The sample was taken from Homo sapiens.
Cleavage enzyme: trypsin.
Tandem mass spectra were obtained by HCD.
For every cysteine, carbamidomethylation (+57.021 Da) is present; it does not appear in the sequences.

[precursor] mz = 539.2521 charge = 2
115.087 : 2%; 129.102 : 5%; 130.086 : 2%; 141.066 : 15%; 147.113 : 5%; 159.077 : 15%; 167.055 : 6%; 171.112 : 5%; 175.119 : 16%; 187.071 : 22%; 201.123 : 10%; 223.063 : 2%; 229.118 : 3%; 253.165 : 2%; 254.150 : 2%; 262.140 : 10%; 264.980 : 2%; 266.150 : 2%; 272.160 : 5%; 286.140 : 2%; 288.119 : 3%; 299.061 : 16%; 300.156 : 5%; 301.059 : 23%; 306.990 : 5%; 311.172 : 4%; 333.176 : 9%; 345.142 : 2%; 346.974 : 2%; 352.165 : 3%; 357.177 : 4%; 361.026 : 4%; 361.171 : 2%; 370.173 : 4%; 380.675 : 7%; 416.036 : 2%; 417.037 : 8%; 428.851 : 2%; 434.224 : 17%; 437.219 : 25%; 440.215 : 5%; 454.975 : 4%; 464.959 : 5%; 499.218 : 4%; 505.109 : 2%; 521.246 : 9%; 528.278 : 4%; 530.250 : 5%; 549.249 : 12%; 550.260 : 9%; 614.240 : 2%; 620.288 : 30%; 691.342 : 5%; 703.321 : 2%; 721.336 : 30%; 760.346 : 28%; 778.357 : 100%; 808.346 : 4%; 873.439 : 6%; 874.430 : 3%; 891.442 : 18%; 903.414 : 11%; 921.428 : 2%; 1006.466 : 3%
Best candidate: ADLGTADTADK (very likely)
Chemical formula: C43H72N12O20
Calculated mass: 1076.4986 Da
Mass error: -8.3 ppm
Cleavages seen: 10 of 10
Taxon: Homo sapiens
Measured neutral mass: 1076.490 Da
Order not shown by the fragments: none
Peaks accounted for: 778.357 is y8; 721.336 is y7; 620.288 is y6; 760.346 is y8-H2O; 437.219 is y9-H2O²⁺; 187.071 is b2; 891.442 is y9; 434.224 is y4; 159.077 is a2; 549.249 is y5; 262.140 is y2; 201.123 is DL-CO internal; 333.176 is y3; 380.675 is y8-H2O²⁺; 873.439 is y9-H2O; 530.250 is parent-H2O²⁺; 300.156 is b3; 171.112 is LG internal; 129.102 is y1-H2O; 147.113 is y1; 272.160 is a3; 440.215 is b5-H2O; 357.177 is b4; 352.165 is y7-H2O²⁺; 229.118 is DL internal; 288.119 is TAD internal; 1006.466 is y10; 286.140 is DLG internal; 130.086 is y1-NH3; 361.171 is y7²⁺; 345.142 is GTAD internal; 703.321 is y7-H2O